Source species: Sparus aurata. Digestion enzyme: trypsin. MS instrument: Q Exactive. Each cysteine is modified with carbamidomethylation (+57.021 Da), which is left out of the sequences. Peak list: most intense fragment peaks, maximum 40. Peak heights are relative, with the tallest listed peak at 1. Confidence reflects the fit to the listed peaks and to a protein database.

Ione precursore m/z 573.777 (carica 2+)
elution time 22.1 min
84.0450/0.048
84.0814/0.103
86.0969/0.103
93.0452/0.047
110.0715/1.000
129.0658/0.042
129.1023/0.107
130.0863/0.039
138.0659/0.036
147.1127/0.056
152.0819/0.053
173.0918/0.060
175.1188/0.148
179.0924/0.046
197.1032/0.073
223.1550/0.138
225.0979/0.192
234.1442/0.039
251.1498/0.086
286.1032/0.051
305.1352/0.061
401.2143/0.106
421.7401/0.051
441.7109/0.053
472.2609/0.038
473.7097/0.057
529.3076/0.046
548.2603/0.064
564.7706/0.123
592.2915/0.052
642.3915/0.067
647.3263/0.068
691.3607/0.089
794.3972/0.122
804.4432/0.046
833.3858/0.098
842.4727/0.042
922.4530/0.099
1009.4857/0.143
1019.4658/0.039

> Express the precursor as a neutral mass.
Take the m/z, subtract 1.00728, multiply what remains by 2, and you get 1145.539 Da.

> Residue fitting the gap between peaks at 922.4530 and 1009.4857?
Between the peaks lies a gap of 87.0327, matching serine (S), for which the residue mass is 87.0320.

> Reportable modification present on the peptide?
No reportable modification.

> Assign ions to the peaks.
Imm-H at 110.0715 | b2 at 225.0979 | y1 at 175.1188 | y8 at 1009.4857 | precursor-18^2 at 564.7706 | y6 at 794.3972 | y7 at 922.4530 | a2 at 197.1032 | y5 at 647.3263 | y4 at 548.2603 | Imm-Q-17 at 84.0450

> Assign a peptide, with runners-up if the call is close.
HSQFVNCVR
Confidence in the match: very high

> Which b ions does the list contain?
b2.

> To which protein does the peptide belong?
WD repeat domain 1 (WDR1, A0A671UFB5), residues 189 to 197.

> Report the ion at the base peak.
That's Imm-H at m/z 110.0715, in other words the immonium ion of histidine.

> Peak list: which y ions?
y1, y4, y5, y6, y7 and y8.